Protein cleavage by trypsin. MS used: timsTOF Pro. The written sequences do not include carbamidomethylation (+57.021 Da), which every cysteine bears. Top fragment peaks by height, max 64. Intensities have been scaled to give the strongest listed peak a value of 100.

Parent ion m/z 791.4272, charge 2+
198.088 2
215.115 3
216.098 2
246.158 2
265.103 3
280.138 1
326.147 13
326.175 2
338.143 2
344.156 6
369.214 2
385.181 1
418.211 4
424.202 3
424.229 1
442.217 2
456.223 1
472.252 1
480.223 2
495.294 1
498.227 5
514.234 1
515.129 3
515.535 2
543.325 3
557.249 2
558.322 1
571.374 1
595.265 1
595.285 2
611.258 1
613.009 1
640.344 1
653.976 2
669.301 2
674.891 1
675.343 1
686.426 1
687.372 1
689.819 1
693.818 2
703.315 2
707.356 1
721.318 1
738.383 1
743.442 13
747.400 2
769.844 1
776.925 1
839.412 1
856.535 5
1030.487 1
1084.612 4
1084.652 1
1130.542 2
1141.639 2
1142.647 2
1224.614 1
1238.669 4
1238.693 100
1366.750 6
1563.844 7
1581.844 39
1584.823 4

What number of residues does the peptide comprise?
16 residues.

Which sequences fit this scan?
AGSQPGPMLGDIVIAR (confidence 99%)

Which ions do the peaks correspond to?
198.088: b3-H2O, 216.098: b3, 246.158: y2, 326.147: b4-H2O, 344.156: b4, 480.223: b6-H2O, 498.227: b6, 514.234: PMLGD internal, 595.285: b7, 686.426: y6, 743.442: y7, 747.400: y15-NH3²⁺, 839.412: b9, 856.535: y8, 1084.612: y10, 1141.639: y11, 1142.647: y11 isotope, 1238.693: y12, 1366.750: y13, 1581.844: p

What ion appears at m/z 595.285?
m/z 595.285 is assigned as b7, that is, the first 7 residues (AGSQPGP), charge 1+.

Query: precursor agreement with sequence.
Calculation gives m/z 791.4245, hence an error of +3.4 ppm.

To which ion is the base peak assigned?
m/z 1238.693 is labelled y12, which refers to the last 12 residues (PGPMLGDIVIAR), charge 1+.